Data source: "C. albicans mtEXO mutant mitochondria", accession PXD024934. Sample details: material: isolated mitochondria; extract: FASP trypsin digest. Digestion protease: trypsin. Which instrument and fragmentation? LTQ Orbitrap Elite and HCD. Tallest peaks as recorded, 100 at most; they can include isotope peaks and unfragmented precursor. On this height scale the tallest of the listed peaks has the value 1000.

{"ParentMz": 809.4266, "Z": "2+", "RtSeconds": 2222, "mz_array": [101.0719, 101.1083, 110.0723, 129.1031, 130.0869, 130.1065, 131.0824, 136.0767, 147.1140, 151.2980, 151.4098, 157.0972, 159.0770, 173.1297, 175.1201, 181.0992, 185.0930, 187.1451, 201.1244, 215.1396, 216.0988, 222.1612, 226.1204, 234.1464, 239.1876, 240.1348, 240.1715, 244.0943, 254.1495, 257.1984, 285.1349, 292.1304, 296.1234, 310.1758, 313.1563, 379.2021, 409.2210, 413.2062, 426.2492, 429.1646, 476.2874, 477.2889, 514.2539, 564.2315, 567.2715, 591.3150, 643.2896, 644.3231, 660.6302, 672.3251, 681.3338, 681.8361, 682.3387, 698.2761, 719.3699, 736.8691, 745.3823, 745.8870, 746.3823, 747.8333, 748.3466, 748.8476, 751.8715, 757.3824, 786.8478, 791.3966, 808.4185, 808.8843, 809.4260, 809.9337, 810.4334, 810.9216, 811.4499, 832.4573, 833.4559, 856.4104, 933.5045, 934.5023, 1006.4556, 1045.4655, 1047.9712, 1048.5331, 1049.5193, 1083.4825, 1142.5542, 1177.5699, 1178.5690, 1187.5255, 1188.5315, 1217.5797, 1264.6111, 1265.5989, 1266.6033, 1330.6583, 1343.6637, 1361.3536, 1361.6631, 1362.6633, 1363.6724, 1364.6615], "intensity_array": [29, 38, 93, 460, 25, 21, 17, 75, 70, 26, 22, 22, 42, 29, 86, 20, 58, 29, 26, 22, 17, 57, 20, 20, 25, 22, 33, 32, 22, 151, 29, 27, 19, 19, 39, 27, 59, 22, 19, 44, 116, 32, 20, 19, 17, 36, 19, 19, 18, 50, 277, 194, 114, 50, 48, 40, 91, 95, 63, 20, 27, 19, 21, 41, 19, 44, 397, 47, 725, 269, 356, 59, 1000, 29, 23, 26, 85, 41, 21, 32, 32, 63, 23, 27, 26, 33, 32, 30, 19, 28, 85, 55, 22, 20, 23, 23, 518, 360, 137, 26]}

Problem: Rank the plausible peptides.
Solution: KKPSEDTLQDSITR
Posterior probability: 99%

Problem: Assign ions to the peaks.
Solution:
809.4260	precursor^2
1361.6631	y(12)
1362.6633	y(12)+i
810.4334	precursor^2+2i
681.3338	y(12)^2
809.9337	precursor^2+i
681.8361	y(12)^2+i
257.1984	b(2)
1363.6724	y(12)+2i
476.2874	y(4)
682.3387	y(12)^2+2i
745.8870	y(13)^2+i
745.3823	y(13)^2
175.1201	y(1)
933.5045	y(8)
1264.6111	y(11)
1048.5331	y(9)
746.3823	y(13)^2+2i
672.3251	y(12)-H2O^2
719.3699	y(6)
429.1646	internal-PSED
934.5023	y(8)+i
736.8691	y(13)-NH3^2
101.1083	a(1)
591.3150	y(5)
1177.5699	y(10)
240.1715	b(2)-NH3
477.2889	y(4)+i
1178.5690	y(10)+i
101.0719	immonium Q
832.4573	y(7)
239.1876	b(2)-H2O
833.4559	y(7)+i

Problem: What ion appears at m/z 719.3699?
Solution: At m/z 719.3699: y(6), corresponding to the last 6 residues (QDSITR), charge 1+.

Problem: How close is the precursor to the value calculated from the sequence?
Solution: Compared with the calculated m/z (809.4258), the error amounts to +1.0 ppm.